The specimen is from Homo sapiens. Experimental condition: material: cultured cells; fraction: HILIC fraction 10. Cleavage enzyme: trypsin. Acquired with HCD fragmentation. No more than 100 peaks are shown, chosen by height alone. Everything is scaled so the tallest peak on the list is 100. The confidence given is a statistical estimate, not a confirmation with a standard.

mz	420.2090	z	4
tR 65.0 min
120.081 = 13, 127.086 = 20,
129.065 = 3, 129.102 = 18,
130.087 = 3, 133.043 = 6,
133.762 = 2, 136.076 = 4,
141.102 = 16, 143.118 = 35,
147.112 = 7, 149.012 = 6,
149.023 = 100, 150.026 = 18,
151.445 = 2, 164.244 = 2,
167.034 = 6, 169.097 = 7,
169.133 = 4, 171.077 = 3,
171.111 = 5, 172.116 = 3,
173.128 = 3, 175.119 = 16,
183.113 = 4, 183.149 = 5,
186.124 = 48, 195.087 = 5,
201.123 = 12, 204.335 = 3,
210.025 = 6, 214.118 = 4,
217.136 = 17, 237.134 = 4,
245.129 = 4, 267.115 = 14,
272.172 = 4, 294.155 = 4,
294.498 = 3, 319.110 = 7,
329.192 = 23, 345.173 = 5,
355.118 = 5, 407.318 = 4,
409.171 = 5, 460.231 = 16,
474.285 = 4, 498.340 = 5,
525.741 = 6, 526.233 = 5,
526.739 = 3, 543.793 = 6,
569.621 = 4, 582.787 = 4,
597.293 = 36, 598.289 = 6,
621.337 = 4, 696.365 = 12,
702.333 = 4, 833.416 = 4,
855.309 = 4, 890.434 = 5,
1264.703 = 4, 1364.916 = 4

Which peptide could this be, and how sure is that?
NVGLMIC[Carbamidomethyl]GHVHMGPR
Confidence in the match: 0.99

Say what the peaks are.
186.124 -> a2, 597.293 -> y5, 329.192 -> y3, 175.119 -> y1, 460.231 -> y4, 696.365 -> y6, 133.043 -> imm C(cam), 525.741 -> y9++, 355.118 -> internal C[Carbamidomethyl]GH, 890.434 -> y8, 272.172 -> y2, 214.118 -> b2, 294.155 -> internal GHV, 833.416 -> y7

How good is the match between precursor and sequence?
Calc. m/z 420.2088, error +0.4 ppm.

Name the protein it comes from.
Solute carrier family 12 member 2 (SLC12A2, P55011), residues 814 to 828.

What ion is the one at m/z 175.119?
What appears at m/z 175.119 is y1, namely the last residue (R), charge 1+.